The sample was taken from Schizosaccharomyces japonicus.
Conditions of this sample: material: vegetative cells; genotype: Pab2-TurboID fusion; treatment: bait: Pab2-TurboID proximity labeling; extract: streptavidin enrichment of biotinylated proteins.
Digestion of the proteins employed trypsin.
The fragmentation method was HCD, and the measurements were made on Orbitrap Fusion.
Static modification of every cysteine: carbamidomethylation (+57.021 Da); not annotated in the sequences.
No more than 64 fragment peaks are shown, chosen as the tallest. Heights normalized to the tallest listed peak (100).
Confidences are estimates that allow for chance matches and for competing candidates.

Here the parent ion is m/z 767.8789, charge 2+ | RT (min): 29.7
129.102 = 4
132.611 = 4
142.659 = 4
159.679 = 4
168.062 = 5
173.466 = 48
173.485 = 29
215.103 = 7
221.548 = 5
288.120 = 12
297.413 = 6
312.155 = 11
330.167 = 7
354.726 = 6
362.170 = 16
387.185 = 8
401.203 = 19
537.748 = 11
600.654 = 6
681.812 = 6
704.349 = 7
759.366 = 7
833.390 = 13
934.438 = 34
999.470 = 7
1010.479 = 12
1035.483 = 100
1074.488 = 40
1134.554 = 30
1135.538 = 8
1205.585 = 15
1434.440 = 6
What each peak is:
704.349  y6
833.390  y7
934.438  y8
1035.483  y9
1134.554  y10
1205.585  y11
330.167  b3
401.203  b4
129.102  y1-H2O
312.155  b3-H2O
759.366  parent-NH3²⁺
288.120  SEA internal
387.185  SEAV internal
Proposed sequence: ISEAVTTEDEEALK
Estimated probability: 0.90
Mods: none | Chemical formula: C64H107N15O28 | Matched intensity: 54% | Bonds covered: 6 of 13 | Species: Schizosaccharomyces japonicus | Order not fixed by the main ion series: I1-E3, D9-K14